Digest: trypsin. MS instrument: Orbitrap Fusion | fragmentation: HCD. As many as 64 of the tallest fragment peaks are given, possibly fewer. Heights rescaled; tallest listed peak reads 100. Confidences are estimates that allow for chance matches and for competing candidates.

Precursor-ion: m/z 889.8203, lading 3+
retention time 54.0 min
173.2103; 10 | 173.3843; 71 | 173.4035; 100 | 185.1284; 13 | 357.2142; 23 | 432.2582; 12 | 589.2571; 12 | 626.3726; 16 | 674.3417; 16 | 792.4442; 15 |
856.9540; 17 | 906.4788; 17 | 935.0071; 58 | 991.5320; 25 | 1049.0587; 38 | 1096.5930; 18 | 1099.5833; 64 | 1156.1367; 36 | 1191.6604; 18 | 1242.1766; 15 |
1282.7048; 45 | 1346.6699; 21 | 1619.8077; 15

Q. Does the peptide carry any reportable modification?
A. No modifications to list.

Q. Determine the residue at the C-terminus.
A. Lysine, symbol K.

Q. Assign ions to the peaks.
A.
y6 626.3726
y10 1096.5930
y12 +SV 1282.7048
y15^2 +TTV 792.4442
y16^2 +E 856.9540
y17^2 +V 906.4788
y18^2 +G 935.0071
y19^2 +L 991.5320
y20^2 +D 1049.0587
y21^2 +T 1099.5833
y22^2 +L 1156.1367
y23^2 +A 1191.6604
y24^2 +T 1242.1766
b2 +IA 185.1284
b4 +TA 357.2142

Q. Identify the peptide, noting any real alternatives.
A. IATALTDLGVETTVSVEDLLGHTLAK
Match probability: 99%

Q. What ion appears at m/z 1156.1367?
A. The peak at m/z 1156.1367 is y22^2: the last 22 residues (LTDLGVETTVSVEDLLGHTLAK), charge 2+.

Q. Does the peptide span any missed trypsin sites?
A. Missed sites: 0.

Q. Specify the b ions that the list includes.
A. b2 and b4.

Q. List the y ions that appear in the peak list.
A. y6, y10, y12, y15, y16, y17, y18, y19, y20, y21, y22, y23 and y24.